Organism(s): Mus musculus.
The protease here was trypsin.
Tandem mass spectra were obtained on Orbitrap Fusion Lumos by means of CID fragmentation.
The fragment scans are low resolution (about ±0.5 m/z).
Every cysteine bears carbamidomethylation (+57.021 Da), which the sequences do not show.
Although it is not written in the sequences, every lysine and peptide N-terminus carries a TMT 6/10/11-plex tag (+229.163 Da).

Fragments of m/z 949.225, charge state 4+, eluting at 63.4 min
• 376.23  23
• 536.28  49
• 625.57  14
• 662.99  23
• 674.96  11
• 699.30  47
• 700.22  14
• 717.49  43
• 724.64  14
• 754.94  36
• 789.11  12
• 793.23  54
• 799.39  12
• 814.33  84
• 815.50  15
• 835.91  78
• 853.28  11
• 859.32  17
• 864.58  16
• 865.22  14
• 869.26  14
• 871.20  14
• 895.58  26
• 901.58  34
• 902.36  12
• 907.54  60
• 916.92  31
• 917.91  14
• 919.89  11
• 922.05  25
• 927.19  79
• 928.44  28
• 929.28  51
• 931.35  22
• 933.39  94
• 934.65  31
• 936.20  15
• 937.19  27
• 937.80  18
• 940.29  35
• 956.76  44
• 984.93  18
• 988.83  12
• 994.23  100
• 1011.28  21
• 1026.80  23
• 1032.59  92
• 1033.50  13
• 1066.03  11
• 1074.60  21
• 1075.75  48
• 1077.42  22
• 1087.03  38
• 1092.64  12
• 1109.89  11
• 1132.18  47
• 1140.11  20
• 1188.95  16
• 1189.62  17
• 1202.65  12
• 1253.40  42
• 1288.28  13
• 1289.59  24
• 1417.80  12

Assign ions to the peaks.
376.23,y1
536.28,y2
699.30,y3
814.33,y4
927.19,y5
1074.60,y6
1289.59,y8
1417.80,y9
1109.89,y15²⁺
674.96,b7²⁺
724.64,b8²⁺
789.11,b9²⁺
1075.75,b13²⁺
717.49,b13³⁺
1132.18,b14²⁺
1188.95,b15²⁺
793.23,b15³⁺
1253.40,b16²⁺
835.91,b16³⁺
907.54,b18³⁺
956.76,b19³⁺
1032.59,b21³⁺
1087.03,b22³⁺
895.58,y12-H2O²⁺
984.93,b12-H2O²⁺
928.44,b4-H2O or b11-H2O²⁺
994.23,b12²⁺ or b20³⁺
1202.65,y7 or b6-H2O
700.22,y3 iso1
815.50,y4 iso1

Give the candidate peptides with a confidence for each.
YKPVCNQVECHLYLNQSQM(ox)LDYCK
Probability correct: 0.99